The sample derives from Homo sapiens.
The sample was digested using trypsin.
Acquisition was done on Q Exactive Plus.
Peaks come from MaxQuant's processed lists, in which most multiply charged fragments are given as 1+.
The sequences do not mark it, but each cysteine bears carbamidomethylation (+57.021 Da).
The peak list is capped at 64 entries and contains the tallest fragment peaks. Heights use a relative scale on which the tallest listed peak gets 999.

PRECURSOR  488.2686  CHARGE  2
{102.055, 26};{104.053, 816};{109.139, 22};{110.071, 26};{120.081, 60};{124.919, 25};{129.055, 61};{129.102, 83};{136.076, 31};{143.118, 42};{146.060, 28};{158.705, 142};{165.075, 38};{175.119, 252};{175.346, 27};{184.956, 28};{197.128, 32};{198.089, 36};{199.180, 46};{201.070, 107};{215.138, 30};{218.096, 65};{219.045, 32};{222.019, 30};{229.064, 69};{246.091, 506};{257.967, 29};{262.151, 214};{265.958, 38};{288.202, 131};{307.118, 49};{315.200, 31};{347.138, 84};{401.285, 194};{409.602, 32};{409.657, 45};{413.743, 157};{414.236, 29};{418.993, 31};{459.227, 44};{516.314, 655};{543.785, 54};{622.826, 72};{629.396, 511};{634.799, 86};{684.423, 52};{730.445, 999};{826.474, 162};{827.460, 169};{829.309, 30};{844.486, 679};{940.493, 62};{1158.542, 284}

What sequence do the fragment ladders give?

Neutral mass 974.523 Da (precursor m/z 488.2686, 2+).

The y-ion series, read from the C-terminus, with a start of 19.018 (water plus a proton):
y1 175.119: +156.101 = R
y2 288.202: +113.083 = L/I
y3 401.285: +113.083 = L/I
y4 516.314: +115.029 = D
y5 629.396: +113.082 = L/I
y6 730.445: +101.049 = T
y7 844.486: +114.041 = N
Gap from the last y ion to MH+: 131.04 = M

b series, read from the N-terminus, starting from a proton (1.007):
b2 246.091: +245.084 = tentatively M + N, order unknown
b3 347.138: +101.047 = T

Record: peptide MNTLDILR, matched; mass 974.522 Da, calculated. These steps cannot tell L from I.

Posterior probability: 99%
Peaks accounted for: 175.119 -> y1 | 288.202 -> y2 | 401.285 -> y3 | 516.314 -> y4 | 629.396 -> y5 | 315.200 -> y5(2+) | 730.445 -> y6 | 844.486 -> y7 | 246.091 -> b2 | 347.138 -> b3 | 826.474 -> y7-H2O | 827.460 -> y7-NH3 | 413.743 -> y7-H2O(2+) | 414.236 -> y7-NH3(2+) | 229.064 -> b2-NH3 | 218.096 -> a2 | 197.128 -> TL-H2O internal | 215.138 -> TL internal | 104.053 -> imm. M